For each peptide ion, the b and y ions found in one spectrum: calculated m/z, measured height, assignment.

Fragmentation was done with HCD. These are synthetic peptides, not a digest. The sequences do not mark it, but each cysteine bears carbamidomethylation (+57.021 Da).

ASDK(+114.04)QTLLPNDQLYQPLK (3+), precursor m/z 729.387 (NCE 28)
147.113:6 y1+
159.076:2 b2+
260.197:2 y2+
357.250:27 y3+
373.177:3 b6++
429.719:5 b7++
485.308:6 y4+
486.261:1 b8++
516.241:5 b4+
608.322:100 y10++
644.300:7 b5+
648.372:19 y5+
664.864:14 y11++
713.352:1 b12++
745.348:11 b6+
761.456:15 y6+
769.894:1 b13++
858.432:33 b7+
889.514:8 y7+
971.516:35 b8+
1004.541:12 y8+
1014.542:2 y16++
1118.584:11 y9+
1182.611:1 b10+
1215.637:59 y10+
1328.721:4 y11+

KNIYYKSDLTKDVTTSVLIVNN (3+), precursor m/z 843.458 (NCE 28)
133.061:36 y1+
243.145:3 b2+
247.104:97 y2+
346.172:34 y3+
356.229:9 b3+
459.256:6 y4+
506.759:3 b8++
519.293:9 b4+
572.340:3 y5+
682.356:14 b5+
735.385:5 b12++
784.920:12 b13++
810.451:9 b6+
835.443:12 b14++
885.967:8 b15++
929.483:23 b16++
979.017:66 b17++
1012.510:8 b8+
1035.560:100 b18++
1092.102:45 b19++
1125.594:6 b9+
1141.636:22 b20++

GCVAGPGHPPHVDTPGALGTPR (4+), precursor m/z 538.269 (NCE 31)
175.119:10 y1+
218.059:55 b2+
272.172:16 y2+
317.128:18 b3+
373.219:9 y3+
384.722:26 y8++
388.165:5 b4+
417.190:2 b9++
430.241:100 y4+
445.186:3 b5+
534.246:8 b11++
543.325:28 y5+
569.297:7 y17+++
574.279:4 b18+++
583.780:5 b12++
588.304:9 y18+++
593.286:1 b19+++
611.983:10 y19+++
614.362:9 y6+
641.293:6 b13++
645.006:4 y20+++
659.349:2 y13++
671.383:24 y7+
691.817:12 b14++
707.875:26 y14++
736.320:6 b8+
740.344:3 b15++
768.436:30 y8+
768.854:23 b16++
804.373:23 b17++
853.442:3 y17++
869.484:7 y9+
881.953:7 y18++
917.471:3 y19++
984.511:7 y10+
1067.484:2 b11+
1083.579:2 y11+
1166.552:2 b12+
1281.579:1 b13+

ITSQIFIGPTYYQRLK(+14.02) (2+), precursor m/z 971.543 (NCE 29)
161.128:4 y1+
215.139:10 b2+
430.230:26 b4+
543.314:20 b5+
558.372:2 y4+
570.314:2 y9++
626.856:3 y10++
690.382:20 b6+
700.390:7 y11++
721.436:8 y5+
756.932:3 y12++
803.466:6 b7+
820.962:3 y13++
864.478:21 y14++
915.001:12 y15++
1082.599:33 y8+
1139.621:100 y9+
1252.705:32 y10+
1399.773:42 y11+
1512.857:9 y12+

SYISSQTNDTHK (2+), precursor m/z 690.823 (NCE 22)
147.113:7 y1+
251.103:58 b2+
284.172:4 y2+
364.187:28 b3+
385.219:6 y3+
451.219:16 b4+
465.717:5 y8++
500.246:4 y4+
509.233:29 y9++
538.251:2 b5+
565.775:100 y10++
614.289:8 y5+
647.307:7 y11++
666.309:5 b6+
715.337:24 y6+
767.357:3 b7+
843.396:15 y7+
930.428:36 y8+
996.427:4 b9+
1017.460:93 y9+
1097.475:3 b10+
1130.544:26 y10+
1234.533:8 b11+

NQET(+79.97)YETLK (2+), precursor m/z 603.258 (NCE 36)
147.113:100 y1+
243.109:39 b2+
260.197:50 y2+
361.245:66 y3+
372.151:11 b3+
490.287:48 y4+
653.350:43 y5+

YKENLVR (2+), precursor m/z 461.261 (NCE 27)
175.119:6 y1+
274.187:3 y2+
292.166:17 b2+
379.730:39 y6++
387.271:3 y3+
421.208:6 b3+
501.314:17 y4+
630.357:100 y5+
747.404:2 b6+
758.452:9 y6+

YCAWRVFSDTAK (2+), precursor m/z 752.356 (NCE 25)
147.113:43 y1+
218.150:22 y2+
319.198:100 y3+
324.101:17 b2+
395.138:8 b3+
434.225:6 y4+
521.257:13 y5+
590.809:4 y10++
593.261:8 b9++
643.785:13 b10++
668.325:10 y6+
670.824:14 y11++
679.303:8 b11++
737.319:10 b5+
767.393:7 y7+
836.387:8 b6+
923.495:4 y8+
983.456:15 b7+
1070.488:6 b8+
1109.574:4 y9+
1180.611:11 y10+
1185.515:89 b9+
1286.562:19 b10+
1357.599:42 b11+

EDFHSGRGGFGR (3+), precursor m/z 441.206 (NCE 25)
245.077:13 b2+
353.691:18 y7++
397.207:100 y8++
465.736:62 y9++
493.252:5 y5+
529.204:4 b4+
539.271:47 y10++
574.249:4 b11++
596.784:20 y11++